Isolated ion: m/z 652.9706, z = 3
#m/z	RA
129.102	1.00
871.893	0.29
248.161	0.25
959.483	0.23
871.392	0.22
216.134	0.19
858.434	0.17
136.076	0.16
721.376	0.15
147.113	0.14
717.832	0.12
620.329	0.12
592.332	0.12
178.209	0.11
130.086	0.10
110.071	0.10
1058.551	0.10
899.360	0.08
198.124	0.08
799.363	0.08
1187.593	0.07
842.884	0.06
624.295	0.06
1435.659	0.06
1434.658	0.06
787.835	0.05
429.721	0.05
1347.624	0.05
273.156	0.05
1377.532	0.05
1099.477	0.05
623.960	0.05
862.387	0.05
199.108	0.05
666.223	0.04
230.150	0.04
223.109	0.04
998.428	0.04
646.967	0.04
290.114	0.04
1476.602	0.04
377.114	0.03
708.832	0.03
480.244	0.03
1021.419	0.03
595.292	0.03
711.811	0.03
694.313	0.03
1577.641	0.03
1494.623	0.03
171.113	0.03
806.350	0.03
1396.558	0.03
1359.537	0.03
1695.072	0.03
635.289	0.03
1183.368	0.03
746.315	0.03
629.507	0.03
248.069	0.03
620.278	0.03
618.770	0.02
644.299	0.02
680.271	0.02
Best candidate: unassigned
Neutral mass: 1955.890 Da

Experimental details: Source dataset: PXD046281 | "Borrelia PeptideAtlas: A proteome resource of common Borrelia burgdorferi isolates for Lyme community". Sample from Borreliella burgdorferi. Sample details: run type: fraction series; strain: B31-5A4; extract: total proteome, high pH reversed-phase fractionation; fraction: fraction 11.